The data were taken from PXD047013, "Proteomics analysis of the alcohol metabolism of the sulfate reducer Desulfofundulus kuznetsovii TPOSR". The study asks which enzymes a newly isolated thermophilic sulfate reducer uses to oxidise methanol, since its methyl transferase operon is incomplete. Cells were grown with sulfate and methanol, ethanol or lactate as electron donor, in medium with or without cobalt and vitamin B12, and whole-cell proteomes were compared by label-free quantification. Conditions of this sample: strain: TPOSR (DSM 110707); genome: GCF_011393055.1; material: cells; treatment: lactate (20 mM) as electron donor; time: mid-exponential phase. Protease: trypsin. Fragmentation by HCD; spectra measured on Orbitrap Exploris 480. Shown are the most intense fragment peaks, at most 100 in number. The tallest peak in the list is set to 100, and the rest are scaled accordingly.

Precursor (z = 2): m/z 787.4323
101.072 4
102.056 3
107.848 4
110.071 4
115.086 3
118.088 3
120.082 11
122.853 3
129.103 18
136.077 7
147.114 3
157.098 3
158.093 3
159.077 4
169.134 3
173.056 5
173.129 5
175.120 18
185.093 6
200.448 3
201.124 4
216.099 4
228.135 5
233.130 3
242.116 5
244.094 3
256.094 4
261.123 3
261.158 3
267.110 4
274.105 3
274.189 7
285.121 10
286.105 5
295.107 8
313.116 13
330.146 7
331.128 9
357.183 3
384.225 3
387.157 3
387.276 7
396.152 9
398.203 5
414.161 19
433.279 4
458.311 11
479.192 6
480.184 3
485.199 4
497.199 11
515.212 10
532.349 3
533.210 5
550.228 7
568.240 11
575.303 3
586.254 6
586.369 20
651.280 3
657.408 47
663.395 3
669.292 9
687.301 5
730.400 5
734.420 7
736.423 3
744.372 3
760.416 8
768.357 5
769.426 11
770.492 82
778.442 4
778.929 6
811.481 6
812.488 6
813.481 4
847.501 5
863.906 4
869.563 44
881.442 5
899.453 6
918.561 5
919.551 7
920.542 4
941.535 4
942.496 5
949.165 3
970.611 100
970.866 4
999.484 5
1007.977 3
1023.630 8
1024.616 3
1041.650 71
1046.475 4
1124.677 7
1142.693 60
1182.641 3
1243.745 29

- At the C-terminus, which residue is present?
  Arginine, written R.

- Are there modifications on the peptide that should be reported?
  No.

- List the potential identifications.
  GDGTTTATVLAQAIVR
Posterior probability: 0.98
Could also be: -

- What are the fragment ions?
  970.611 -> y9; 770.492 -> y7; 1041.650 -> y10; 1142.693 -> y11; 657.408 -> y6; 869.563 -> y8; 1243.745 -> y12; 586.369 -> y5; 414.161 -> b5-H2O; 175.120 -> y1; 313.116 -> b4-H2O; 458.311 -> y4; 515.212 -> b6-H2O; 331.128 -> b4; 1023.630 -> y10-H2O; 274.189 -> y2; 1124.677 -> y11-H2O; 387.276 -> y3; 586.254 -> b7-H2O; 778.929 -> precursor-NH3++; 899.453 -> b10-H2O; 173.056 -> b2; 173.129 -> int(TV-CO); 687.301 -> b8-H2O; 101.072 -> imm Q; 201.124 -> int(TV); 159.077 -> int(GT); 256.094 -> int(DGT-H2O); 384.225 -> int(LAQA); 158.093 -> y1-NH3; 1024.616 -> y10-NH3; 274.105 -> int(DGT)

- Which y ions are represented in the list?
  y1, y2, y3, y4, y5, y6, y7, y8, y9, y10, y11 and y12.

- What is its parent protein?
  Chaperonin GroEL (groL, A0A6N7INE3, Desulfofundulus thermobenzoicus), residues 86 to 101 (other genes whose proteins hold it: 1).